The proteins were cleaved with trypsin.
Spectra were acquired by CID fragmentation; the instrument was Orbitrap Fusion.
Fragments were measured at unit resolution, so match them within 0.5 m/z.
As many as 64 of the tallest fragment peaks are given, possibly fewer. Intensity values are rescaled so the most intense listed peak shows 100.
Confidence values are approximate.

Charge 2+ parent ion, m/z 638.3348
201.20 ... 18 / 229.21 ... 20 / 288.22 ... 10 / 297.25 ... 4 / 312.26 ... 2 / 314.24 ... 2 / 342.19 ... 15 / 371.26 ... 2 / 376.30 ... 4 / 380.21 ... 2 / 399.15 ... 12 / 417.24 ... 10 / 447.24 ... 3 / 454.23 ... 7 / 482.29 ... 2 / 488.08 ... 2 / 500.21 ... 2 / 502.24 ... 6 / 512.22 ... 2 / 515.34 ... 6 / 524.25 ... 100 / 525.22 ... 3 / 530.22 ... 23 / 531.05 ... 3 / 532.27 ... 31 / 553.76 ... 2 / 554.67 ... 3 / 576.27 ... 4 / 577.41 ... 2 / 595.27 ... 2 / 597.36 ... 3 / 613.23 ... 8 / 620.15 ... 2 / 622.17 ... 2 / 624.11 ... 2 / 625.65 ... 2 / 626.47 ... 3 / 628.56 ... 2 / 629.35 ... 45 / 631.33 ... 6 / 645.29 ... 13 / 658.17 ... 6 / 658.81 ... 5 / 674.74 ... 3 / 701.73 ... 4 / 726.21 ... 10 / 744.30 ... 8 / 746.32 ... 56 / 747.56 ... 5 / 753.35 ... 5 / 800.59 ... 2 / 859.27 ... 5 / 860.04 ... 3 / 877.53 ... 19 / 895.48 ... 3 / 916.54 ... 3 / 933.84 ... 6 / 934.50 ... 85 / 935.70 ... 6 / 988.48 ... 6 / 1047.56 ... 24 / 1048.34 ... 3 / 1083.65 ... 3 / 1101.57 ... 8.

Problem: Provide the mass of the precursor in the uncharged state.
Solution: The value is 1274.655 Da, the product of (m/z − 1.00728) and 2.

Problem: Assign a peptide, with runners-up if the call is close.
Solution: DIIGMTLDEIR
Confidence: 99%

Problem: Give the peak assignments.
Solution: {"524.25": "y9++", "934.50": "y8", "746.32": "y6", "629.35": "prec-H2O++", "532.27": "y4", "1047.56": "y9", "530.22": "b5", "229.21": "b2", "877.53": "y7", "201.20": "a2", "342.19": "b3", "645.29": "y5", "399.15": "b4", "288.22": "y2", "417.24": "y3", "744.30": "b7", "613.23": "b6-H2O", "1101.57": "b10", "988.48": "b9", "502.24": "a5", "631.33": "b6", "935.70": "y8 iso1", "916.54": "y8-H2O", "531.05": "b5 iso1", "1083.65": "b10-H2O", "512.22": "b5-H2O", "314.24": "a3"}